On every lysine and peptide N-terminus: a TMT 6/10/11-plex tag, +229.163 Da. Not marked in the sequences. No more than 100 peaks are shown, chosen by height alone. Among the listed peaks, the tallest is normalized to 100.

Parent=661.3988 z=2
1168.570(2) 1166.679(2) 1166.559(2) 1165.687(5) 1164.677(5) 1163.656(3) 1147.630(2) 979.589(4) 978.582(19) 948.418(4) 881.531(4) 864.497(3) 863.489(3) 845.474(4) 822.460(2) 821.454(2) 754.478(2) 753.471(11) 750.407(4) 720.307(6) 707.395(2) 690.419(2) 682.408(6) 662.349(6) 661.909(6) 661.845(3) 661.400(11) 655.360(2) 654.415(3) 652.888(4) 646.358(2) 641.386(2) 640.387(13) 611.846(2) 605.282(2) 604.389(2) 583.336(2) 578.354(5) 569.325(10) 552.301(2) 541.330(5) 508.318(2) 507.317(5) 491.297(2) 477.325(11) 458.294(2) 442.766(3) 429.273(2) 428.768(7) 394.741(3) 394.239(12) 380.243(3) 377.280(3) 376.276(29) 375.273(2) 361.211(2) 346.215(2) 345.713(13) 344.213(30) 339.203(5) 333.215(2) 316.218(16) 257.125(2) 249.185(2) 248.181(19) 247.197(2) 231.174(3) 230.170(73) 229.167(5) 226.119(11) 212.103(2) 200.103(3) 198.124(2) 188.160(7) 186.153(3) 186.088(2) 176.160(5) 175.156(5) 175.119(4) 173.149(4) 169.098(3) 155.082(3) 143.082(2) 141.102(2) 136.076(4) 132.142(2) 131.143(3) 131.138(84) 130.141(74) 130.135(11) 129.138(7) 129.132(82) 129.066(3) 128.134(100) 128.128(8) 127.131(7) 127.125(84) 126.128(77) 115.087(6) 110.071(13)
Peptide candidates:
1. NPQLYTK (0.99)
PTMs: only the fixed ones
Chemical formula: C55[13C]8H102N12[15N]2O16
Monoisotopic mass: 1320.7807 Da
Share of listed intensity explained: 76%
Cleavages seen: 6 of 6
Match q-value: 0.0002
Peak assignments:
376.28 y1+
477.33 y2+
640.39 y3+
753.47 y4+
881.53 y5+
978.58 y6+
344.21 b1+
569.33 b3+
682.41 b4+
845.47 b5+
552.30 b3-NH3+
316.22 a1+
541.33 a3+
654.42 a4+
652.89 prec-NH3++
661.40 prec++
339.20 internal PQL
136.08 imm Y
230.17 intact tag
126.13 reporter ion
127.13 reporter ion
127.13 reporter ion
128.13 reporter ion
128.13 reporter ion
129.13 reporter ion
129.14 reporter ion
130.14 reporter ion
130.14 reporter ion
131.14 reporter ion
131.14 reporter ion
132.14 reporter ion isotope
231.17 intact tag isotope
377.28 y1+ isotope
641.39 y3+ isotope
754.48 y4+ isotope
979.59 y6+ isotope
Likely co-fragmented peptide: MEDDIDK, charge 2, m/z 662.35; its peaks: y3+ 604.39, b3+ 605.28, b4+ 720.31, b6+ 948.42

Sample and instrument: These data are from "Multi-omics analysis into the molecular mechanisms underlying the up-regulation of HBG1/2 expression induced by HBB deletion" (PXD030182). Sample organism: Homo sapiens. The sample: strain: HUDEP2; material: cells; mixed conditions: wild type and HBB knockout. The protease used was trypsin. For these measurements the instrument was LTQ Orbitrap and fragmentation was done by HCD.